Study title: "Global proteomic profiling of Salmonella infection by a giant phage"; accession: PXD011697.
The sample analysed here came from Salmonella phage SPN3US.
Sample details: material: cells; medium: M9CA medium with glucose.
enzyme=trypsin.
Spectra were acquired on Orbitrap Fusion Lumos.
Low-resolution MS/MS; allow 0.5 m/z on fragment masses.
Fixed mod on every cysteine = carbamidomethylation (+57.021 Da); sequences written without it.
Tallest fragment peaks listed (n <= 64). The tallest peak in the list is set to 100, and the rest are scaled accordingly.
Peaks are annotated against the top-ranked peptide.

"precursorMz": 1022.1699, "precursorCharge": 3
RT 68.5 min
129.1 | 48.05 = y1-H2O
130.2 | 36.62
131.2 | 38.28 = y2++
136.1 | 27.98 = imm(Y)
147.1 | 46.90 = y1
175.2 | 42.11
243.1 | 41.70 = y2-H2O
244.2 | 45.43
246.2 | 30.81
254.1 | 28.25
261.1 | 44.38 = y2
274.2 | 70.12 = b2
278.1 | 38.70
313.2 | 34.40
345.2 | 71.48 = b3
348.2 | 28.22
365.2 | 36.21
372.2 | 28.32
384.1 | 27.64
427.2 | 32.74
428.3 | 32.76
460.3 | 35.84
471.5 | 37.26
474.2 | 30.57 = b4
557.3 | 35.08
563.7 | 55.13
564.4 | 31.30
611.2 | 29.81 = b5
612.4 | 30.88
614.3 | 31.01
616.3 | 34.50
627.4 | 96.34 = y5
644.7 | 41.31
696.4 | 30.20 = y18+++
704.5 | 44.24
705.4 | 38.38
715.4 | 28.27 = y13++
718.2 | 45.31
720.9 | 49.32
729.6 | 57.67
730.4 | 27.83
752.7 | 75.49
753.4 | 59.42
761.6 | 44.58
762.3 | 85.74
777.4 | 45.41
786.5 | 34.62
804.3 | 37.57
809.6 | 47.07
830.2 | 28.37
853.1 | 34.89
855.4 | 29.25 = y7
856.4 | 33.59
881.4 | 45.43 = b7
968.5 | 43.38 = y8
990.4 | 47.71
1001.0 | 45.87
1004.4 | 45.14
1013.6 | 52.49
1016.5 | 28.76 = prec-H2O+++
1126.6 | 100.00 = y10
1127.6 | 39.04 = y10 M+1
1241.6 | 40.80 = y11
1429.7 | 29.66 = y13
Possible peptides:
  LCAEHNRPYM[Oxidation]FSISTN[Deamidated]GTLLDRPLNK [probable]
Modified residues: oxidation on M10 and deamidation on N16; Calculated mass: 3063.4906 Da; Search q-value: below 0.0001; Protein: Putative radical SAM superfamily protein 1 (SPN3US_0163, G5DEQ6); Protein positions: 89-114; Species: Salmonella phage